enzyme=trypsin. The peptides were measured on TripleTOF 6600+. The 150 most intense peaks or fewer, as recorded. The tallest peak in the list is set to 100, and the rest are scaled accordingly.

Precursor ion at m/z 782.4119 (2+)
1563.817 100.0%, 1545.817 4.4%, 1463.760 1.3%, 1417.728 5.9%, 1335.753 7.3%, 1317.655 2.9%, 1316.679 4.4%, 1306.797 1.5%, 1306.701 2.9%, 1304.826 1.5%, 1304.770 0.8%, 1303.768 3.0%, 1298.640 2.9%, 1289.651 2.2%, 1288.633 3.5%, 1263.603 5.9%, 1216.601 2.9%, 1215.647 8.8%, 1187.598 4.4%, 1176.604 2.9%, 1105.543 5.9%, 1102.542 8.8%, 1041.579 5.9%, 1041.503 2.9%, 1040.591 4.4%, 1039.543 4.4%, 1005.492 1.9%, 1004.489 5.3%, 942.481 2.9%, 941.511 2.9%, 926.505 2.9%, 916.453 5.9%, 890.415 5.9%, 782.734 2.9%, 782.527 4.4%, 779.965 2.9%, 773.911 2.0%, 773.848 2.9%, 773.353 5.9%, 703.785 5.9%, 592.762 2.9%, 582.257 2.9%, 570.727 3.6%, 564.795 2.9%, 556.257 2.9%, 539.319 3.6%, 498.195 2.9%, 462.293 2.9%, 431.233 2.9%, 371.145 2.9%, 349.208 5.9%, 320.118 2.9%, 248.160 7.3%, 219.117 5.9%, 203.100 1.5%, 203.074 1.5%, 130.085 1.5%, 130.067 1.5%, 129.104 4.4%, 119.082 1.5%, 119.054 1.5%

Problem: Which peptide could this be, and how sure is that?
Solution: SGIPREEFWITTK
Estimated confidence: very strong

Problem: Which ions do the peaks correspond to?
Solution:
  248.160 y2
  349.208 y3
  462.293 y4
  1306.701 y10
  916.453 b8
  1102.542 b9
  1316.679 b11
  1417.728 b12
  129.104 y1-H2O
  130.085 y1-NH3
  1298.640 b11-H2O
  773.911 precursor-NH3++
  1563.817 precursor

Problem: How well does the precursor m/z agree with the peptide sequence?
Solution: From the calculated m/z, 782.4119, an error of 0.0 ppm follows.

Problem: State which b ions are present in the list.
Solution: b8, b9, b11 and b12.

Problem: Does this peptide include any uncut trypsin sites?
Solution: 1, located after R5.